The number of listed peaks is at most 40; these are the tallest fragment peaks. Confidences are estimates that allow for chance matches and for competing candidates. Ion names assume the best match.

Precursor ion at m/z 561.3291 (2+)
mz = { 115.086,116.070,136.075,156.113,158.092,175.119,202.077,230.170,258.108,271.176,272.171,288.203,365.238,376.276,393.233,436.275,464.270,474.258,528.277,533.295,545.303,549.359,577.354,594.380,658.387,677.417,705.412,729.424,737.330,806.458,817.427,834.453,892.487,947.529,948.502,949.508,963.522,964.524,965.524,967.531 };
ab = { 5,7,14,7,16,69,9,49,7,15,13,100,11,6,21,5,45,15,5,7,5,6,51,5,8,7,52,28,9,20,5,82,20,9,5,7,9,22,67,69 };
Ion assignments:
m/z 175.119: y1 +R
m/z 288.203: y2 +I
m/z 545.303: y4 +QE
m/z 658.387: y5 +I
m/z 729.424: y6 +A
m/z 393.233: b1 +[TMT6plex]-Y
m/z 464.270: b2 +A
m/z 577.354: b3 +I
m/z 705.412: b4 +Q
m/z 834.453: b5 +E
m/z 947.529: b6 +I
m/z 158.092: y1-NH3
m/z 271.176: y2-NH3
m/z 528.277: y4-NH3
m/z 817.427: b5-NH3
m/z 365.238: a1
m/z 436.275: a2
m/z 549.359: a3
m/z 677.417: a4
m/z 806.458: a5
m/z 258.108: internal-QE
m/z 136.075: imm. Y
m/z 230.170: intact tag
Rank 1: [TMT6plex]-YAIQEIR
Estimated confidence: 90%
Also possible: [TMT6plex]-YAIQELR (prob. 10%)
The sequence fits with Ile and with Leu.
Modifications: a TMT 6/10/11-plex tag on the N-terminus | Calculated monoisotopic mass: 1120.6443 Da | Cleavages seen: 6 of 6 | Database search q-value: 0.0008 | Residues whose order the peaks leave open: none

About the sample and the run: The sample was obtained from Chryseobacterium sp. P567. Sample details: strain: WX1; material: cells; time: 24 h; medium: doxycycline degradation medium. The digest was prepared with trypsin. MS instrument: Orbitrap Exploris 480 | fragmentation: HCD.